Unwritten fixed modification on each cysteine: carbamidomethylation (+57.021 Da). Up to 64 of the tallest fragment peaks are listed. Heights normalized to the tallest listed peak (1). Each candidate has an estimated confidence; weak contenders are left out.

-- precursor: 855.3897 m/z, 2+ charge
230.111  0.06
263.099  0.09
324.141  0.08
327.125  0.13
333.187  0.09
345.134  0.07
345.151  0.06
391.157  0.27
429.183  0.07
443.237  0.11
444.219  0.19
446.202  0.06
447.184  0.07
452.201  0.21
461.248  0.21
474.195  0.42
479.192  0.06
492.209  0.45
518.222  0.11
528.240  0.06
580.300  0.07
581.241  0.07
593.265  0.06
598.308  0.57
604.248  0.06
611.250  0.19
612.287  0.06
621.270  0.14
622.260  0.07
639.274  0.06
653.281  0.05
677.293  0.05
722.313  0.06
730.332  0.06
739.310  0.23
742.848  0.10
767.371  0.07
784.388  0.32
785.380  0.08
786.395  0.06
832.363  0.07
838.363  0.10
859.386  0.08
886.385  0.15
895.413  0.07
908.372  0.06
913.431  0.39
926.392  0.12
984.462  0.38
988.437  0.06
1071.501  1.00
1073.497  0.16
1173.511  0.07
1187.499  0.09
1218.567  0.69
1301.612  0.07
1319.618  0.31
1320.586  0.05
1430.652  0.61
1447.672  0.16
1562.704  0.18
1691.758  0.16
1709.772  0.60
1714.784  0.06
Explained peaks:
333.187 y2 +WK
461.248 y3 +Q
598.308 y4 +H
784.388 y5 +W
913.431 y6 +E
984.462 y7 +A
1071.501 y8 +S
1218.567 y9 +F
1319.618 y10 +T
1447.672 y11 +Q
1562.704 y12 +D
263.099 b2 +FD
391.157 b3 +Q
492.209 b4 +T
639.274 b5 +F
926.392 b8 +SAE
443.237 y3-18
444.219 y3-17
580.300 y4-18
767.371 y5-17
895.413 y6-18
1301.612 y10-18
1430.652 y11-17
474.195 b4-18
621.270 b5-18
622.260 b5-17
908.372 b8-18
1709.772 prec
230.111 internal-QT
452.201 internal-WHQ
Match: FDQTFSAEWHQWK - 0.99
Bonds covered: 11 of 12
Species: Mus musculus
Precursor neutral mass: 1708.765 Da
Stretches of unproven order: W12-K13

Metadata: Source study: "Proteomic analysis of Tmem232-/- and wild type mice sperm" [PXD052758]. Origin (species): Mus musculus. Experimental condition: material: sperm from caudal epididymis; time: 8 weeks old; multiplexed genotypes: Tmem232 knockout and wild type. Digest: trypsin. Instrument: timsTOF Pro. Peaks come from MaxQuant's processed lists, in which most multiply charged fragments are given as 1+.